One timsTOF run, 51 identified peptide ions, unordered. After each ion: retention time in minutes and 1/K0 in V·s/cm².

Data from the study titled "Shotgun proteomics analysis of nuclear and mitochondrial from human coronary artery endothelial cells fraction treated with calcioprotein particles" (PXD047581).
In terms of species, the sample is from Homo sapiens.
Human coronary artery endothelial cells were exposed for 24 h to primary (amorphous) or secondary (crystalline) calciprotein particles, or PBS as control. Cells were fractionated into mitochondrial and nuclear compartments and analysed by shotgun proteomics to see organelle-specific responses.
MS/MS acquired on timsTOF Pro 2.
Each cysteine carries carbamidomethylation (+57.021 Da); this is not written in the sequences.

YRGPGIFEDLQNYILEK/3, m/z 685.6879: 46.7 min, 1/K0 0.864
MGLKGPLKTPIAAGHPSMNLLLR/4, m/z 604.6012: 35.0 min, 1/K0 0.914
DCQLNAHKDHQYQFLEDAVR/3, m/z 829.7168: 23.0 min, 1/K0 0.950
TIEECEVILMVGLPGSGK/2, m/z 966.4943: 46.6 min, 1/K0 1.127
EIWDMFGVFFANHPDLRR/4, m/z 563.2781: 51.3 min, 1/K0 0.827
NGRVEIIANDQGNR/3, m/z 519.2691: 10.8 min, 1/K0 0.798
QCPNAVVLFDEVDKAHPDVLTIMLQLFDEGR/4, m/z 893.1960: 54.0 min, 1/K0 1.002
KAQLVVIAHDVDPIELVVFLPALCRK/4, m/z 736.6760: 50.9 min, 1/K0 1.019
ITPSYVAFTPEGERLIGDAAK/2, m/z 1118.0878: 37.9 min, 1/K0 1.297
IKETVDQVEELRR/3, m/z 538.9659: 14.8 min, 1/K0 0.792
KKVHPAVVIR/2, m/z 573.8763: 7.4 min, 1/K0 0.876
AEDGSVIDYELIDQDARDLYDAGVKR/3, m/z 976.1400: 43.5 min, 1/K0 1.137
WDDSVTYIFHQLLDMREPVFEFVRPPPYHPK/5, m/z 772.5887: 52.2 min, 1/K0 0.940
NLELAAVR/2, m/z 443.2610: 20.2 min, 1/K0 0.797
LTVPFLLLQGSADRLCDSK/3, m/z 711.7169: 47.0 min, 1/K0 0.872
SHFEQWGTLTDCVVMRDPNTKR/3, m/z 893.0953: 28.3 min, 1/K0 1.054
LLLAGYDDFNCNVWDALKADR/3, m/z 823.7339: 48.0 min, 1/K0 0.992
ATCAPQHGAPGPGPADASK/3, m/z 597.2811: 8.2 min, 1/K0 0.803
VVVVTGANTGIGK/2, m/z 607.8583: 18.4 min, 1/K0 0.902
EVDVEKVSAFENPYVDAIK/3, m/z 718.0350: 38.8 min, 1/K0 0.871
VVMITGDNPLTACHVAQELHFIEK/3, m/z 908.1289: 43.4 min, 1/K0 1.104
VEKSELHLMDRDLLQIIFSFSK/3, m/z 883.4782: 51.4 min, 1/K0 0.979
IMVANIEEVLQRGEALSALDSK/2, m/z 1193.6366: 48.6 min, 1/K0 1.363
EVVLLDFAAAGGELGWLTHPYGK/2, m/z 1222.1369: 52.2 min, 1/K0 1.397
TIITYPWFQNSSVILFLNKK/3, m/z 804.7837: 50.9 min, 1/K0 1.027
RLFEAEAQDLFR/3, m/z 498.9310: 33.1 min, 1/K0 0.791
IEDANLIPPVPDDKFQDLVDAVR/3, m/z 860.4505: 48.1 min, 1/K0 0.985
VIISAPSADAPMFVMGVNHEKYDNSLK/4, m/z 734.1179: 39.2 min, 1/K0 0.956
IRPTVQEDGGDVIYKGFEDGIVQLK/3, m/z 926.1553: 40.4 min, 1/K0 1.028
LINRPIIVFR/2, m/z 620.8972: 28.9 min, 1/K0 0.951
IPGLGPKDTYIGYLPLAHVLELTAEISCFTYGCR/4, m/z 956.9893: 53.8 min, 1/K0 1.004
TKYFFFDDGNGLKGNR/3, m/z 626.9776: 27.5 min, 1/K0 0.877
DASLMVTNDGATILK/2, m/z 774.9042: 35.7 min, 1/K0 1.024
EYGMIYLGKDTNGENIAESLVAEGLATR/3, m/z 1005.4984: 48.5 min, 1/K0 1.061
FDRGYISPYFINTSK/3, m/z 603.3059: 32.0 min, 1/K0 0.811
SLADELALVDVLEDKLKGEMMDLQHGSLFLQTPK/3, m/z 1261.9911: 53.7 min, 1/K0 1.274
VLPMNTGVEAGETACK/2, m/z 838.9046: 21.2 min, 1/K0 1.004
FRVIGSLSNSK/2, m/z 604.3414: 16.7 min, 1/K0 0.918
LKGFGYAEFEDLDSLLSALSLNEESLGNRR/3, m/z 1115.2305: 52.4 min, 1/K0 1.246
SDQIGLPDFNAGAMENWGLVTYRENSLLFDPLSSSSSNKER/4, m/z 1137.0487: 51.5 min, 1/K0 1.116
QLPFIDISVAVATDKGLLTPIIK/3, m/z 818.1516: 52.5 min, 1/K0 1.089
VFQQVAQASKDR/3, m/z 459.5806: 10.1 min, 1/K0 0.761
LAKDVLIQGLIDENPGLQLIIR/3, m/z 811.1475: 51.3 min, 1/K0 0.954
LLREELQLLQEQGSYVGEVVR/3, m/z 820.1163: 45.2 min, 1/K0 0.938
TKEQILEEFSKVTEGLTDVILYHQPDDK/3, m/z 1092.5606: 51.4 min, 1/K0 1.264
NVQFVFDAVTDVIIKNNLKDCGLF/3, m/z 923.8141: 52.9 min, 1/K0 1.010
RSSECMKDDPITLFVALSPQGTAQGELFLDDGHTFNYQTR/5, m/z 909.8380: 49.3 min, 1/K0 1.113
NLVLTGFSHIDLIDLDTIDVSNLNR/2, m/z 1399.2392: 51.7 min, 1/K0 1.394
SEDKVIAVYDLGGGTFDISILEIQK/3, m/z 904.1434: 50.6 min, 1/K0 1.011
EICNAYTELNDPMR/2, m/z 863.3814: 28.8 min, 1/K0 1.058
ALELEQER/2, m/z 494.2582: 13.4 min, 1/K0 0.839